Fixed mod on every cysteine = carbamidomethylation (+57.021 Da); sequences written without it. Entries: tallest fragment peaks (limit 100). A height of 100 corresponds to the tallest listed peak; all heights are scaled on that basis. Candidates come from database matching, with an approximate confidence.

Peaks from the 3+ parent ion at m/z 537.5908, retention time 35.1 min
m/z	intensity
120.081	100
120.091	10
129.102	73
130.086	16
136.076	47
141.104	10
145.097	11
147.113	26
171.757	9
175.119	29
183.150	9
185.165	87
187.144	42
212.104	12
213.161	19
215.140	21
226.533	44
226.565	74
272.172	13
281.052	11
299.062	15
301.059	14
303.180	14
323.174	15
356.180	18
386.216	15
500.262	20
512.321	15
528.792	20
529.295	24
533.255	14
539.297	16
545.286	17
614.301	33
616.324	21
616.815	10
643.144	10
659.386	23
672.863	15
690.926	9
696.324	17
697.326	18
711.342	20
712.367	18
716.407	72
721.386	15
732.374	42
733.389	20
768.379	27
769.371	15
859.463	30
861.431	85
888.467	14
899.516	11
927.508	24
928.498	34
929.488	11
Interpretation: KCIMYFGPNNNPR
Reliability: 0.99
Also possible: none found
Precursor error: +0.8 ppm
Share of listed intensity explained: 23%
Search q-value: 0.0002
Observed mass: 1609.751 Da
Residues the ladder does not order: K1-M4
Matched peaks: 175.12 is y_1, 272.17 is y_2, 386.22 is y_3, 500.26 is y_4, 614.30 is y_5, 356.18 is y_6²⁺, 768.38 is y_7, 533.26 is b_4, 696.32 is b_5, 120.08 is Imm-F, 136.08 is Imm-Y

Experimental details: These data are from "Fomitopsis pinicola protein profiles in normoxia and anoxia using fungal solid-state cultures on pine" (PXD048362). The sample under study is from Fomitopsis pinicola. The protease here was trypsin. MS used: Orbitrap Exploris 480.